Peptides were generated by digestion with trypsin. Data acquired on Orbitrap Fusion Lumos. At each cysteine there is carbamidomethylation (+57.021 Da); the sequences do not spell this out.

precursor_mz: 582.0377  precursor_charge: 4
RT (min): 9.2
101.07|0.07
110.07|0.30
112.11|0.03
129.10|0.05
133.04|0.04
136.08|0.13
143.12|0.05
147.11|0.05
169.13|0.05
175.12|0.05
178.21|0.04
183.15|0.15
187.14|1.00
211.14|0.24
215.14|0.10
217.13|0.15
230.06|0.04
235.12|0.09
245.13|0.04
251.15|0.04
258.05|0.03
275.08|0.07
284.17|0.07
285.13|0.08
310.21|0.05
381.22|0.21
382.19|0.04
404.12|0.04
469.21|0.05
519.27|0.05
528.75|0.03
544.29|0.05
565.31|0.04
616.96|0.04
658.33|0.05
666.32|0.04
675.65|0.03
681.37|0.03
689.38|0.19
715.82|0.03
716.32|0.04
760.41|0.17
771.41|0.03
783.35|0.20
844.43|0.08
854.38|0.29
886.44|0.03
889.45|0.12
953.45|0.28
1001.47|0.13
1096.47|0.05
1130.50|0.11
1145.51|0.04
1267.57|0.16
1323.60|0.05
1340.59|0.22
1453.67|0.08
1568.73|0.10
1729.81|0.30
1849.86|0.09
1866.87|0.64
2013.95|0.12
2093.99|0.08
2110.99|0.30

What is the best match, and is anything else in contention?
  TLPFHSVIYHEDDINYPHK (confidence 0.99)

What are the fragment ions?
- y1 +K, 147.11
- y2 +H, 284.17
- y3 +P, 381.22
- y4 +Y, 544.29
- y5 +N, 658.33
- y6 +I, 771.41
- y7 +D, 886.44
- y8 +D, 1001.47
- y10 +HE, 1267.57
- y11^2 +Y, 715.82
- y14 +SVI, 1729.81
- y15 +H, 1866.87
- y16 +F, 2013.95
- y17 +P, 2110.99
- b2 +TL, 215.14
- y1-H2O, 129.10
- a2, 187.14
- int LP-CO, 183.15
- int LP, 211.14
- int PF-CO, 217.13
- int PH, 235.12
- int PF, 245.13
- int FH, 285.13
- int PFH, 382.19
- int PFHS, 469.21
- int PFHSVI, 681.37
- immonium H, 110.07
- immonium Y, 136.08

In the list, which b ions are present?
b2.